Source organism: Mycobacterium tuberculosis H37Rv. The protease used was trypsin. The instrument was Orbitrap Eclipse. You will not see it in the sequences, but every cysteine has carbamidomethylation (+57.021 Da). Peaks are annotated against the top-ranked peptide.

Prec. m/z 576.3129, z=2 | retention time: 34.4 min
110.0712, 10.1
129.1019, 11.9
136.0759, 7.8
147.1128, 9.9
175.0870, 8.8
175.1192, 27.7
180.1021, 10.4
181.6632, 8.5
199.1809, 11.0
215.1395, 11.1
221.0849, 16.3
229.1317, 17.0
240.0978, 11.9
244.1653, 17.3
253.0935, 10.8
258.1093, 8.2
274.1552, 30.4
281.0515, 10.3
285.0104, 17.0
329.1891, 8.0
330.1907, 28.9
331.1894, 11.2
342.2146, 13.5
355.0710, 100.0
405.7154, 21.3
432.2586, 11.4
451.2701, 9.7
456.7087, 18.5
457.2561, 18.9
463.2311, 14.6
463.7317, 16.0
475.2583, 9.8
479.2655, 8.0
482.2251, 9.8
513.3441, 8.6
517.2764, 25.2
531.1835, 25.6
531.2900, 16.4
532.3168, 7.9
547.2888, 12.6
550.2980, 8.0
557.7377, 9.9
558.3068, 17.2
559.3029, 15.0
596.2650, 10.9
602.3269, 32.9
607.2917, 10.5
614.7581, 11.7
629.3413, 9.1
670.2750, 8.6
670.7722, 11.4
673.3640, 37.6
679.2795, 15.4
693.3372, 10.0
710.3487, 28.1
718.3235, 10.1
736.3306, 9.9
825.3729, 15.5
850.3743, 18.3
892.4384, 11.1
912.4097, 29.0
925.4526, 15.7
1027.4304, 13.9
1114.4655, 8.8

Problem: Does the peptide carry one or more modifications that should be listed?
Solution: The answer is no.

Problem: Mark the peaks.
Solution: 175.1192 = y1, 531.2900 = y5, 602.3269 = y6, 673.3640 = y7, 405.7154 = y8++, 925.4526 = y9, 463.2311 = y9++, 479.2655 = b4, 550.2980 = b5, 199.1809 = a2, 451.2701 = a4, 110.0712 = imm(H), 463.7317 = y9++ isotope

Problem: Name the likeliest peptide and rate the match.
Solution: {"LLDHAATTPGR": "99%"}
Another precursor seems to contribute: QEIENSDSDYDREK, charge 3, m/z 576.58; its peaks: 147.1128 = y1, 258.1093 = b2, 432.2586 = y3, 547.2888 = y4, 710.3487 = y5, 825.3729 = y6, 912.4097 = y7, 1027.4304 = y8, 1114.4655 = y9